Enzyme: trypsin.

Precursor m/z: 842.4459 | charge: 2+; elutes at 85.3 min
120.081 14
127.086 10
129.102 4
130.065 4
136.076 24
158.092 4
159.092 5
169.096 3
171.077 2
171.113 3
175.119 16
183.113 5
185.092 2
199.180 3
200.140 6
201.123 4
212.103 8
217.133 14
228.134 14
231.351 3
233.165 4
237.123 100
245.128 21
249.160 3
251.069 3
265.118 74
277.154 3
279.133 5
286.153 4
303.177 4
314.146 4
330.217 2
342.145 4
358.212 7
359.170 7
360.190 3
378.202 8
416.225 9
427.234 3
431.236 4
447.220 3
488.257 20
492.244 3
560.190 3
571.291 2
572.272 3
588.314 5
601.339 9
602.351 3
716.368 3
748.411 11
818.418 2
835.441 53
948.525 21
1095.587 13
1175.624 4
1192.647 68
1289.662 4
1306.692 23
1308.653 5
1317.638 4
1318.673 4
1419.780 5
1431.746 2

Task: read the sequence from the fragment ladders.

Given a precursor m/z of 842.4459 and a charge of 2+, the neutral mass equals 1682.877 Da.

y series | from C-terminus | start H2O + H+ (19.018):
y1 175.119: +156.101 = R
y? 303.177: +128.058 = a gap that could be Q, or A + G
y? 431.236: +128.059 = Q
y? 488.257: +57.021 = G
y? 601.339: +113.082 = L/I
y? 748.411: +147.072 = F
y? 835.441: +87.030 = S
y? 948.525: +113.084 = L/I
y? 1095.587: +147.062 = F
y? 1192.647: +97.060 = P
y? 1306.692: +114.045 = N
y? 1419.780: +113.088 = L/I
Taking the last y ion from MH+ leaves 264.10 = a gap that could be T + Y

b series | from N-terminus | start H+ (1.007):
b2 265.118: +264.111 = a gap that could be T + Y
b3 378.202: +113.084 = L/I
b4 492.244: +114.042 = N

That gives {264.111}LNPFLSFLGQ{128.058}R; these steps do not settle the rest. I and L are not distinguished.

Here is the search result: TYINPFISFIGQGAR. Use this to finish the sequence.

TY accounts for the 264.111 gap (calc. 264.111).
GA accounts for the 128.058 gap (calc. 128.059).
The whole peptide comes to 1682.878 Da, against 1682.877 measured.

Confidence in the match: 0.99
Peak identities:
ion	m/z
immonium F	120.081
immonium Y	136.076
y1-NH3	158.092
internal IG	171.113
y1	175.119
internal IS-H2O	183.113
internal IN-CO	200.140
internal IS	201.123
internal NP	212.103
internal PF-CO	217.133
internal IN	228.134
a2	237.123
internal PF	245.128
internal YI-CO	249.160
b2	265.118
internal YI	277.154
y3-NH3	286.153
y3	303.177
internal GQGA	314.146
internal PFI	358.212
internal NPF	359.170
b3-H2O	360.190
b3	378.202
y4	431.236
y5	488.257
b4	492.244
b5-H2O	571.291
b5-NH3	572.272
y11-NH3 2+	588.314
y6	601.339
y7	748.411
y8-NH3	818.418
y8	835.441
y9	948.525
y10	1095.587
y11-NH3	1175.624
y11	1192.647
y12-NH3	1289.662
y12	1306.692
y13	1419.780